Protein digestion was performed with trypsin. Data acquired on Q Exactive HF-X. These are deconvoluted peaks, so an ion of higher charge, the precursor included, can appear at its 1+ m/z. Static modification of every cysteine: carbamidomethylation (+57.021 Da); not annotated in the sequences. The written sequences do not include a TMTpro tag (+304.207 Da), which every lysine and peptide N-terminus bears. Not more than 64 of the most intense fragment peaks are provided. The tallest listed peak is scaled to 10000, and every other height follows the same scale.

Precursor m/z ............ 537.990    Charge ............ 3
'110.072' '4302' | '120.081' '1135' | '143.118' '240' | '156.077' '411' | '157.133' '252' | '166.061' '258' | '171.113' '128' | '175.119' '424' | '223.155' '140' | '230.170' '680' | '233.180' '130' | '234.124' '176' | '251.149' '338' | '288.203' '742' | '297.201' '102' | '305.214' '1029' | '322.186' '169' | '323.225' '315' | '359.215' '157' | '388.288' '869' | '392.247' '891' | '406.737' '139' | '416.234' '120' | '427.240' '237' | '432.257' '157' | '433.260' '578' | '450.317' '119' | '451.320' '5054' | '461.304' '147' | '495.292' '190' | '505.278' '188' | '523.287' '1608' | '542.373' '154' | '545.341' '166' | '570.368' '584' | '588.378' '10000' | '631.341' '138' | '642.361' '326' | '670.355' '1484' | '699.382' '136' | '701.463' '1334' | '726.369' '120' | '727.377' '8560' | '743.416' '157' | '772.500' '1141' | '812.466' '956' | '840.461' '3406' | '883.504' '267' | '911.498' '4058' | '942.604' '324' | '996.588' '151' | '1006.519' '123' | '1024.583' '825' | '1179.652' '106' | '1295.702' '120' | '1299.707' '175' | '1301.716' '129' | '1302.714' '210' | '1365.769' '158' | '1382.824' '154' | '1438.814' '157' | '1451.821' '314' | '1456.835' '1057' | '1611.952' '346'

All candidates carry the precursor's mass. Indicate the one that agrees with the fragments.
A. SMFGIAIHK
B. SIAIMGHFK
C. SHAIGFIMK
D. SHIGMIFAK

The peptide is SMFGIAIHK (A). Matched b and y ions per candidate: 13 for A, 2 for B, 2 for C and 2 for D.

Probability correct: 0.99
Ions assigned: y1 at 451.320, y2 at 588.378, y3 at 701.463, y4 at 772.500, y6 at 942.604, y7(2+) at 545.341, b1 at 392.247, b2 at 523.287, b3 at 670.355, b4 at 727.377, b5 at 840.461, b6 at 911.498, b7 at 1024.583, y2-H2O at 570.368, b2-H2O at 505.278, a2 at 495.292, a3 at 642.361, a4 at 699.382, a5 at 812.466, a6 at 883.504, a7 at 996.588, precursor at 1611.952, GI-CO internal at 143.118, GI internal at 171.113, IH-CO internal at 223.155, IH internal at 251.149, AIH internal at 322.186, imm H at 110.072, imm F at 120.081, intact tag at 305.214